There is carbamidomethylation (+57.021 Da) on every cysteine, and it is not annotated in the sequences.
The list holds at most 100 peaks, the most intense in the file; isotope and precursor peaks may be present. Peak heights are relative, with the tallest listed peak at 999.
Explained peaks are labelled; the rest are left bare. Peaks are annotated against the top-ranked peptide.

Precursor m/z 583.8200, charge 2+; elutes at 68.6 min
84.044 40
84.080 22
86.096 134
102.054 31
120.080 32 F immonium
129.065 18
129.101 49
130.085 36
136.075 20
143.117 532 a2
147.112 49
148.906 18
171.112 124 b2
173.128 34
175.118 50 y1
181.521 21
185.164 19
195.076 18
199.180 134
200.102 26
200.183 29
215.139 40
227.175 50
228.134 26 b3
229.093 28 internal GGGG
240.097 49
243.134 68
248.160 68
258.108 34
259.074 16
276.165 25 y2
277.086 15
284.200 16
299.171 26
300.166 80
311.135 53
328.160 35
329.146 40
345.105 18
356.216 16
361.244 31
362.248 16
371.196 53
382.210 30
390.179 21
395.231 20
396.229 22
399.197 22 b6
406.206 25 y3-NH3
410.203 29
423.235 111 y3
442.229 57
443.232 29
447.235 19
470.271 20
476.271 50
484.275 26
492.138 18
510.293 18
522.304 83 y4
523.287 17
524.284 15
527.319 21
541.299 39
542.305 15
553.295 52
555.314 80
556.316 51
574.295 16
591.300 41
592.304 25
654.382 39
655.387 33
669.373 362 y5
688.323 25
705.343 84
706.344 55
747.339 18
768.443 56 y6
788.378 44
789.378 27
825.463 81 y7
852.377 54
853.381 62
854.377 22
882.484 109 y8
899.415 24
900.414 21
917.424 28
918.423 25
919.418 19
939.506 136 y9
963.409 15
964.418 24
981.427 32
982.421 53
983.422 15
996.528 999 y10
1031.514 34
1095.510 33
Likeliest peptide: AVGGGGVFVFTR - 0.99
Modified residues: none
Bonds covered: 10 of 11
Protein: Plastid-lipid-associated protein 10 (KIW84_076863, A0A9D4VXM3)
Protein's organism: Pisum sativum
Observed mass: 1165.625 Da
Order not fixed by the main ion series: A1-V2
Looks chimeric with: ILEQAVLEM(+15.99)NDDLTK, 3+, precursor 583.30. Ions: y1 147.11, b2 227.18, y2 248.16, b3 356.22, y3 361.24, y4 476.27, b4 484.28, b5 555.31, y5 591.30, b6 654.38, y6 705.34, y7 852.38, y8 981.43

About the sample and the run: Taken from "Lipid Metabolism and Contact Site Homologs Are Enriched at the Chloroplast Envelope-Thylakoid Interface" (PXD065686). Sample organism: Lathyrus oleraceus. Conditions of this sample: material: chloroplast membrane fraction; extract: sucrose gradient membrane fraction, in-gel tryptic digest. Cleavage enzyme: trypsin. Mass spectrometer: Orbitrap Eclipse.